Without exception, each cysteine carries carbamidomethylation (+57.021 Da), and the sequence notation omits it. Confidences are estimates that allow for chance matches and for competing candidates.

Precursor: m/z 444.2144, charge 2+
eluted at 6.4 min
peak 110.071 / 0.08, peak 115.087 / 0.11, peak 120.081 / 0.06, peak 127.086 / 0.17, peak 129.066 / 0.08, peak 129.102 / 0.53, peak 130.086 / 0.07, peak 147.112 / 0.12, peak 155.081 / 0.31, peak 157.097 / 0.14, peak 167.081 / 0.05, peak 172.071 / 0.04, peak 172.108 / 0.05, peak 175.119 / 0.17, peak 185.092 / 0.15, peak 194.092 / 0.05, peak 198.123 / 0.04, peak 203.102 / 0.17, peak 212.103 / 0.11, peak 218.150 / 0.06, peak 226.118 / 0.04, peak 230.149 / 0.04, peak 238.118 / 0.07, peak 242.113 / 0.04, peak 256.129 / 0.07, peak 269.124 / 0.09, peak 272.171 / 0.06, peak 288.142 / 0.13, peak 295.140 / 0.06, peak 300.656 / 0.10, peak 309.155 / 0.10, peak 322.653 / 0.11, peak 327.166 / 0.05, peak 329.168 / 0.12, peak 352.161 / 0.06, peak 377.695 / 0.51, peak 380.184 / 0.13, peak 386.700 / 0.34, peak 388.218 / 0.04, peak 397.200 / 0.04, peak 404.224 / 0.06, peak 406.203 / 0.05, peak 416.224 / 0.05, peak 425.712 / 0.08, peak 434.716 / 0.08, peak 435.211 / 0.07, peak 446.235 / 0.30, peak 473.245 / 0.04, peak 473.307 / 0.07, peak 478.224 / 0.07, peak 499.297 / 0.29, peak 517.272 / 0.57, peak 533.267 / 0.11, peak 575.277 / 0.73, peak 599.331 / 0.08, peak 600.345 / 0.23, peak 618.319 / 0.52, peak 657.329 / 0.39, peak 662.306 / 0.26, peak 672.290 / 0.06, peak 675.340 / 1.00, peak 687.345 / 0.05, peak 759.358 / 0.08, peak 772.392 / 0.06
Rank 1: AGPSPSSER (0.99)
Modified residues: none | Precursor error: -0.2 ppm | Bonds covered: 5 of 8 | Observed mass: 886.414 Da | Order not shown by the fragments: A1-G2, S6-E8
Peak identities: 175.119 -> y1, 478.224 -> y4, 575.277 -> y5, 288.142 -> y5++, 662.306 -> y6, 759.358 -> y7, 380.184 -> y7++, 129.066 -> b2, 226.118 -> b3, 322.653 -> y6-H2O++, 295.140 -> b4-H2O, 198.123 -> a3, 435.211 -> precursor-H2O++

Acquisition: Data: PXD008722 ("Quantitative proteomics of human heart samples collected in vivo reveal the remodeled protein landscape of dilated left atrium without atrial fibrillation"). The sample comes from Homo sapiens. Sample details: material: right atrium biopsy; clinical group: mitral valve regurgitation; fraction: 3. The proteins had been digested by trypsin. Which instrument and fragmentation? Q Exactive and HCD.